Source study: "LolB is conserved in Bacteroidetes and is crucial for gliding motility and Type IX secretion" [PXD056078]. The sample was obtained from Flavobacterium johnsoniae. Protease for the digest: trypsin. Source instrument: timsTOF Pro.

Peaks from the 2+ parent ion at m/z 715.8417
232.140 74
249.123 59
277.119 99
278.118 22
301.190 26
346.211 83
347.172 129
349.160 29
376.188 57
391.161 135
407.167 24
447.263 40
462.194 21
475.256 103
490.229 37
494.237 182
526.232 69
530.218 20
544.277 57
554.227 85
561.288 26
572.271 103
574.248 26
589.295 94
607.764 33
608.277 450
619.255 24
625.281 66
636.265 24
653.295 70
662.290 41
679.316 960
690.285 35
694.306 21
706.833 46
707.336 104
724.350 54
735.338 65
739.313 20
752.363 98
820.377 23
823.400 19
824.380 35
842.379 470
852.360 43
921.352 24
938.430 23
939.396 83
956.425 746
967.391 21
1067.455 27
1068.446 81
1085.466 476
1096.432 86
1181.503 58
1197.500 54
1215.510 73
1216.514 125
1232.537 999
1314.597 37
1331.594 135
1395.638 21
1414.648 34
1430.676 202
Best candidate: VVFENYANFDGR (0.99)
Matched intensity: 83%; Organism: Flavobacterium johnsoniae; Measured neutral mass: 1429.669 Da
Ions assigned:
232.140 → y2
249.123 → internal FE-CO
277.119 → internal FE
346.211 → b3
347.172 → y3
376.188 → internal VFE
391.161 → internal FEN
447.263 → a4
475.256 → b4
490.229 → internal VFEN
494.237 → y4
554.227 → internal FENY
572.271 → b5-NH3
589.295 → b5
607.764 → y10-H2O²⁺
608.277 → y5
662.290 → y6-NH3
679.316 → y6
706.833 → precursor-H2O²⁺
735.338 → b6-NH3
752.363 → b6
823.400 → b7
824.380 → y7-H2O
842.379 → y7
939.396 → y8-NH3
956.425 → y8
1067.455 → y9-H2O
1068.446 → y9-NH3
1085.466 → y9
1215.510 → y10-NH3
1232.537 → y10
1331.594 → y11
1430.676 → precursor